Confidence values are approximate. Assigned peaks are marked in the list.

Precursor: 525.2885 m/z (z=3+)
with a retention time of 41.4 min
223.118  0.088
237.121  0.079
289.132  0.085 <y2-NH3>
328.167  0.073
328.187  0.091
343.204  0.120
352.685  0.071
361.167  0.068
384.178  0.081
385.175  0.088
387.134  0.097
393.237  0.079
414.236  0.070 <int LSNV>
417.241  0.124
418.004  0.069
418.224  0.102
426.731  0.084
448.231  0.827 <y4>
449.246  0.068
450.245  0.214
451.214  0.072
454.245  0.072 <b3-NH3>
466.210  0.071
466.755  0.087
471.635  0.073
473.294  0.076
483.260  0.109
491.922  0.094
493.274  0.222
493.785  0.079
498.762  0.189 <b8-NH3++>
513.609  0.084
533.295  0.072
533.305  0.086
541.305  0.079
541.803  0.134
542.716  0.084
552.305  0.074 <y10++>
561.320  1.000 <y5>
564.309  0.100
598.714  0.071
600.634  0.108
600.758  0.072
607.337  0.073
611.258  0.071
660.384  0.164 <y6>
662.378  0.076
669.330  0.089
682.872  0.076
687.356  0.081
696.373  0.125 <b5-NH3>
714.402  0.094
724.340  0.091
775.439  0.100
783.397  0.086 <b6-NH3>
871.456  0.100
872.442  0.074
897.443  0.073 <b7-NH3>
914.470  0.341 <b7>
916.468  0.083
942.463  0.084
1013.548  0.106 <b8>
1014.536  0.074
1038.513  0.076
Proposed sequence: (cam)-KREELSNVLAAMR
Confidence in the match: 30%

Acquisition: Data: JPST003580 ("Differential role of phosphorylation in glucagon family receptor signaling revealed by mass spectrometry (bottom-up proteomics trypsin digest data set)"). The analysed material came from Homo sapiens. Sample details: strain: FreeStyle 293-F; material: cells; treatment: vehicle (DMSO); time: 10 min. The proteins had been digested by trypsin.